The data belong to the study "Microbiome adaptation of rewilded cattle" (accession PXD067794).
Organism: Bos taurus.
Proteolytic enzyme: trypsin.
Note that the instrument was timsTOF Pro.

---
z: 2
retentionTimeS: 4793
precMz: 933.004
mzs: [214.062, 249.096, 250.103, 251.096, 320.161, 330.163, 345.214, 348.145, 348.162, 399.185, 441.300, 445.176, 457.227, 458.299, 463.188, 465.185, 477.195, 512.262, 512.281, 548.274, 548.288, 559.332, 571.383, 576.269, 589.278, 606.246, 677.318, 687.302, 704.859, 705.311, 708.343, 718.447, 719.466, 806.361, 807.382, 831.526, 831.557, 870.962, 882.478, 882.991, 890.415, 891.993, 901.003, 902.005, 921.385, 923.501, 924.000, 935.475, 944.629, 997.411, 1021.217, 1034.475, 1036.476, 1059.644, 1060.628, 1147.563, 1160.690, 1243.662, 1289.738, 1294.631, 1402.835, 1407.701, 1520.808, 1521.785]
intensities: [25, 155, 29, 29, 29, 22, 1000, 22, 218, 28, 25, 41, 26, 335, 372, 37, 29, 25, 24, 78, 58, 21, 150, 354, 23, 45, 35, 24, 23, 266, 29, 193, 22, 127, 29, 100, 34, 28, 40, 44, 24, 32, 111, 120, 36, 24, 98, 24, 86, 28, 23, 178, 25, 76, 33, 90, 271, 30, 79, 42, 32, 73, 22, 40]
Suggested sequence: TM[Oxidation]VDLETDILFLIPTK [99%]
Elemental formula: C85H141N17O27S; Calculated monoisotopic mass: 1863.9904 Da; Share of listed intensity explained: 79%; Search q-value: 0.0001
Peak assignments:
y3: 345.214
y4: 458.299
y5: 571.383
y6: 718.447
y7: 831.526
y8: 944.629
y9: 1059.644
y10: 1160.690
y11: 1289.738
y12: 1402.835
y15 2+: 882.478
b3: 348.162
b4: 463.188
b5: 576.269
b6: 705.311
b7: 806.361
b8: 921.385
b9: 1034.475
b10: 1147.563
b11: 1294.631
b12: 1407.701
b13: 1520.808
b4-H2O: 445.176
b6-H2O: 687.302
a3: 320.161
a5: 548.274
a6: 677.318
prec-CH4SO 2+: 901.003
prec-H2O 2+: 924.000
int. VDLE: 457.227